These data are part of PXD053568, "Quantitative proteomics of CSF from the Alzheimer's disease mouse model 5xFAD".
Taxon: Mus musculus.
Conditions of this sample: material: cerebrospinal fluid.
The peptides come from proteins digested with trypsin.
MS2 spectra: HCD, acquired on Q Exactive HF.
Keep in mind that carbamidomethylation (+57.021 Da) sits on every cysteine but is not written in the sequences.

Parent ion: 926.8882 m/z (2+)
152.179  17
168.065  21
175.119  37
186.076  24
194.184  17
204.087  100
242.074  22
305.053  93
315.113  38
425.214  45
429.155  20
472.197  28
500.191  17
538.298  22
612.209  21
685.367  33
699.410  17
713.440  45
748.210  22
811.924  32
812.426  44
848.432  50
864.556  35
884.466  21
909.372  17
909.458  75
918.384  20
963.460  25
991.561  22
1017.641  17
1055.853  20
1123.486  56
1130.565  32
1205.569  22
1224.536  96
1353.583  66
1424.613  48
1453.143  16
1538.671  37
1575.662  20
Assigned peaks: y(1) +R = 175.12, y(3) +SY = 425.21, y(4) +L = 538.30, y(5) +F = 685.37, y(6) +Y = 848.43, y(7) +D = 963.46, y(8) +C = 1123.49, y(9) +T = 1224.54, y(10) +E = 1353.58, y(11) +A = 1424.61, y(12) +N = 1538.67, b(3) +PGC = 315.11, b(4) +N = 429.16, b(5) +A = 500.19, b(6)-NH3 = 612.21, a(5) = 472.20
Possible sequences:
1. PGCNAETCDYFLSYR 99%
Mods: only the fixed ones | Molecular formula: C79H113N21O27S2 | Share of listed intensity explained: 45% | Protein match: DOMON domain-containing protein FRRS1L (Frrs1l, B1AXV0) | Protein positions: 112-126 | Organism: Mus musculus | Residues the ladder does not order: P1-C3, S13-Y14